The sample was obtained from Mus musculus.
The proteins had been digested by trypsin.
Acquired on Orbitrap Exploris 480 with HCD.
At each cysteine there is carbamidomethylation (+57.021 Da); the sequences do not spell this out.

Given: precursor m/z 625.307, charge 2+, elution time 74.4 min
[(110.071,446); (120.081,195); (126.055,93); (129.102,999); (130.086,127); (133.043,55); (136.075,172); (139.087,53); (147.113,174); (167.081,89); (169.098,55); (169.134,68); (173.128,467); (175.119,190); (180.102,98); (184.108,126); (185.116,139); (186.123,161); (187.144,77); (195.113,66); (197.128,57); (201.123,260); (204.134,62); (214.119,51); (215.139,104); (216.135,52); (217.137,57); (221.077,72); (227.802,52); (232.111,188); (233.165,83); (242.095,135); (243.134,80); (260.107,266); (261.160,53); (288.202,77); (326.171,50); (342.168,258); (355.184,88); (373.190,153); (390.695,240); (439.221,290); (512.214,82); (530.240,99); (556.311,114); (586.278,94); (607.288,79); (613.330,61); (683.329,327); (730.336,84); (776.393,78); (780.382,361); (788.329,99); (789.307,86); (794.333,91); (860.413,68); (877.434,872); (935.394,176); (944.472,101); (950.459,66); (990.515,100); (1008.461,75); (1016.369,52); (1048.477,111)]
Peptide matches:
* QMLPPPPCPGR 0.90
Chemical formula: C54H88N16O14S2
Bonds covered: 6 of 10
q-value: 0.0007
Protein's organism: Mus musculus
Residues whose order the peaks leave open: Q1-M2, P7-G10
Assigned peaks: 133.04: imm. C(cam) | 175.12: y1 | 232.11: a2 | 242.10: b2-H2O | 260.11: b2 | 342.17: y6^2+ | 355.18: b3-H2O | 373.19: b3 | 390.70: y7^2+ | 439.22: y8^2+ | 586.28: y5 | 683.33: y6 | 780.38: y7 | 860.41: y8-NH3 | 877.43: y8 | 990.52: y9
Probably co-isolated: SIIFEEHMDK, 2+, precursor 624.80. Ions: 147.11: y1 | 201.12: b2 | 530.24: y4 | 788.33: y6 | 935.39: y7 | 1048.48: y8